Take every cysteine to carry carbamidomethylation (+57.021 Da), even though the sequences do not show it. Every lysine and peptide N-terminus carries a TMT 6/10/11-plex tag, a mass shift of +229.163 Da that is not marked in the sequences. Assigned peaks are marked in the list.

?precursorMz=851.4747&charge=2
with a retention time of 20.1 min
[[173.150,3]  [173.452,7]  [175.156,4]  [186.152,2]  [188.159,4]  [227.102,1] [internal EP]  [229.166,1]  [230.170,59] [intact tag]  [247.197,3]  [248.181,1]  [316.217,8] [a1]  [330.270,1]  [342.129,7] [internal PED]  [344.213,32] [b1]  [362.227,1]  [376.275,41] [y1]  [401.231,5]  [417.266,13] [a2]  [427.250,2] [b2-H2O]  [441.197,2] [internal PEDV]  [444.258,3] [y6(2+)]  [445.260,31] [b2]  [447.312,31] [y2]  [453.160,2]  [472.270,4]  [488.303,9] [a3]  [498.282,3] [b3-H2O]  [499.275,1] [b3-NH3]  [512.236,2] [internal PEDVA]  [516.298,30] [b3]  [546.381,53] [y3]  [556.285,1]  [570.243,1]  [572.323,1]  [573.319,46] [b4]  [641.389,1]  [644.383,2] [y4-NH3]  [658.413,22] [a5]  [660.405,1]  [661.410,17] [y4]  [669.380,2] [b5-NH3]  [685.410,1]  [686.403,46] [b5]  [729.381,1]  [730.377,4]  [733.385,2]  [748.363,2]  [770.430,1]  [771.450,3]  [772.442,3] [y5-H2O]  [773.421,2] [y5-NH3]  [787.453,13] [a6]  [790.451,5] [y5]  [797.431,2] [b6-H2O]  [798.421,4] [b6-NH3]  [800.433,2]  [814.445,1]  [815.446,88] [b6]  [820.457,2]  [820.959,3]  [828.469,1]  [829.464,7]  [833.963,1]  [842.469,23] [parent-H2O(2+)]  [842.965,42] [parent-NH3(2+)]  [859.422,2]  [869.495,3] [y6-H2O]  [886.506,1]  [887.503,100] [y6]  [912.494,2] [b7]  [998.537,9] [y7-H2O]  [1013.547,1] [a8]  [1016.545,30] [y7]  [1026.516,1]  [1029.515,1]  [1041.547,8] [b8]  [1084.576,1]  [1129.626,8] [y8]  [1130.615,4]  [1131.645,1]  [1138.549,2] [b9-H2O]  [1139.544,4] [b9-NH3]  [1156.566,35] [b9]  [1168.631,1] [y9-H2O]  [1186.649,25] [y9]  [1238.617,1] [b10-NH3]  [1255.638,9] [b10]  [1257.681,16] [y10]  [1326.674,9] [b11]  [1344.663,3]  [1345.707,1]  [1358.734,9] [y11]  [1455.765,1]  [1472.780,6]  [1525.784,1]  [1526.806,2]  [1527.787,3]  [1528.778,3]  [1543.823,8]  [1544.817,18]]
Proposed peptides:
1. NTAGIEPEDVAK [0.99]
Modified residues: only the fixed ones
Calculated monoisotopic mass: 1700.9351 Da
Mass error: -0.1 ppm
Intensity explained: 87%
Backbone bonds with an ion: 11 of 11
Order taken from the database: none

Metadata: Organism of origin: Arabidopsis thaliana. Proteins were subjected to digestion with trypsin. Fragment spectra were generated by HCD and measured on Q Exactive.